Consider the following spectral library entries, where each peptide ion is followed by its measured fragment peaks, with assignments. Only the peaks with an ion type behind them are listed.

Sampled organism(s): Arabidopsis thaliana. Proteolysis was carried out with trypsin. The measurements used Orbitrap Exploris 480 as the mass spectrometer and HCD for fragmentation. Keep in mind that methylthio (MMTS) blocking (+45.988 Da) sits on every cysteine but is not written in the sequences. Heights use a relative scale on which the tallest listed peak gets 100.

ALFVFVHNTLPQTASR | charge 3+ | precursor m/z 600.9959
BEGIN PEAKS
(120.081 44) <immonium F>
(157.134 72) <a2>
(175.120 5) <y1>
(185.129 31) <b2>
(198.124 2) <int. PQ-CO>
(219.150 17) <int. FV-CO>
(226.119 6) <int. PQ>
(233.166 3) <int. LF-CO>
(237.136 4) <int. VH>
(245.125 1) <y2-NH3>
(247.145 17) <int. FV>
(252.110 6) <int. HN>
(261.160 2) <int. LF>
(262.152 2) <y2>
(321.173 4) <y6-H2O(2+)>
(321.664 4) <y6-NH3(2+)>
(327.167 2) <int. PQT>
(330.178 23) <y6(2+)>
(332.198 11) <b3>
(333.190 3) <y3>
(335.147 2) <int. HNT-H2O>
(351.178 2) <int. VHN>
(353.158 4) <int. HNT>
(384.204 6) <int. FVH>
(394.214 10) <int. FVF>
(398.204 1) <int. PQTA>
(403.271 1) <a4>
(431.266 3) <b4>
(434.238 14) <y4>
(452.225 2) <int. VHNT>
(466.240 2) <int. HNTL>
(483.274 2) <int. VFVH>
(493.282 2) <int. FVFV>
(498.246 2) <int. FVHN>
(544.281 2) <y5-H2O>
(545.270 4) <y5-NH3>
(553.790 4) <y10-H2O(2+)>
(554.284 6) <y10-NH3(2+)>
(562.296 12) <y5>
(562.795 24) <y10(2+)>
(578.334 2) <b5>
(612.330 4) <y11(2+)>
(641.339 3) <y6-H2O>
(642.322 5) <y6-NH3>
(659.349 100) <y6>
(685.864 7) <y12(2+)>
(726.888 2) <y13-NH3(2+)>
(727.388 2) <y13-NH3(2+) isotope>
(735.399 7) <y13(2+)>
(772.433 9) <y7>
(799.930 2) <y14-H2O(2+)>
(800.424 4) <y14-NH3(2+)>
(808.933 11) <y14(2+)>
(814.463 2) <b7>
(855.478 1) <y8-H2O>
(873.482 13) <y8>
(928.508 3) <b8>
(970.500 4) <y9-NH3>
(987.525 29) <y9>
(1011.545 5) <b9-H2O>
(1029.554 9) <b9>
(1124.584 21) <y10>
(1223.651 4) <y11>
(1370.725 2) <y12>
END PEAKS
Est. probability: 0.99

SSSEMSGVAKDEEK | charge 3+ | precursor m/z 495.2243
BEGIN PEAKS
(129.103 71) <y1-H2O>
(130.087 34) <y1-NH3>
(147.077 100) <a2>
(147.113 50) <y1>
(157.061 21) <b2-H2O>
(175.072 50) <b2>
(228.137 10) <int. GVA>
(244.094 8) <b3-H2O>
(244.130 11) <int. SGV>
(258.146 23) <y2-H2O>
(276.157 23) <y2>
(438.228 17) <y8(2+)>
(481.744 31) <y9(2+)>
(502.218 7) <y4-H2O>
(520.227 18) <y4>
(547.265 41) <y10(2+)>
(602.781 22) <y11-H2O(2+)>
(611.785 18) <y11(2+)>
(648.319 30) <y5>
(655.303 22) <y12(2+)>
(701.348 9) <y6-H2O>
(719.358 55) <y6>
(962.484 57) <y9>
(1093.523 17) <y10>
END PEAKS
Est. probability: 0.99

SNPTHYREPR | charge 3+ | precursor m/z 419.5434
BEGIN PEAKS
(136.076 2) <immonium Y>
(171.113 4) <int. PT-CO>
(174.088 9) <a2>
(175.119 8) <y1>
(185.056 12) <b2-NH3>
(199.108 2) <int. PT>
(202.083 21) <b2>
(239.115 2) <int. TH>
(255.146 2) <y2-NH3>
(272.173 62) <y2>
(352.519 16) <y8(3+)>
(360.694 6) <y5(2+)>
(429.224 17) <y6(2+)>
(471.236 6) <y7-NH3(2+)>
(479.747 30) <y7(2+)>
(519.269 11) <y8-H2O(2+)>
(519.761 11) <y8-NH3(2+)>
(528.274 100) <y8(2+)>
(585.292 4) <y9(2+)>
(586.275 3) <int. HYRE>
(655.330 3) <int. PTHYR>
(703.354 8) <y5-NH3>
(784.378 23) <int. PTHYRE>
(840.415 3) <y6-NH3>
(941.464 3) <y7-NH3>
END PEAKS
Est. probability: 0.99

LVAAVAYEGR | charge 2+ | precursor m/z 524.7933
BEGIN PEAKS
(136.076 7) <immonium Y>
(143.082 3) <int. AA>
(143.118 5) <int. VA-CO>
(158.093 3) <y1-NH3>
(171.113 4) <int. VA>
(175.119 6) <y1>
(185.165 65) <a2>
(213.160 38) <b2>
(215.115 1) <y2-NH3>
(232.141 9) <y2>
(235.108 2) <int. AY>
(242.150 10) <int. VAA>
(284.198 19) <b3>
(293.114 2) <int. YE>
(313.188 3) <int. AAVA>
(327.240 3) <a4>
(341.219 3) <int. VAAV>
(344.157 1) <y3-NH3>
(355.235 7) <b4>
(361.184 2) <y3>
(507.221 2) <y4-NH3>
(578.257 2) <y5-NH3>
(595.285 38) <y5>
(694.353 30) <y6>
(765.391 27) <y7>
(818.416 1) <y8-H2O>
(819.396 1) <y8-NH3>
(836.428 100) <y8>
(935.498 7) <y9>
END PEAKS
Est. probability: 0.99

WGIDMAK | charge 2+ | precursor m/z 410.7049
BEGIN PEAKS
(129.103 27) <y1-H2O>
(130.087 23) <y1-NH3>
(143.118 7) <int. GI-CO>
(147.113 32) <y1>
(159.092 100) <immonium W>
(171.113 5) <int. GI>
(200.140 5) <y2-H2O>
(201.124 2) <y2-NH3>
(203.086 3) <int. MA>
(218.151 32) <y2>
(219.081 3) <int. DM-CO>
(229.118 2) <int. ID>
(244.109 6) <b2>
(247.075 6) <int. DM>
(286.141 27) <int. GID>
(318.113 3) <int. DMA>
(349.191 21) <y3>
(360.160 3) <int. IDM>
(402.192 30) <precursor-NH3(2+)>
(417.181 4) <int. GIDM>
(446.208 2) <y4-H2O>
(464.218 23) <y4>
(577.303 11) <y5>
(634.324 75) <y6>
END PEAKS
Est. probability: 0.99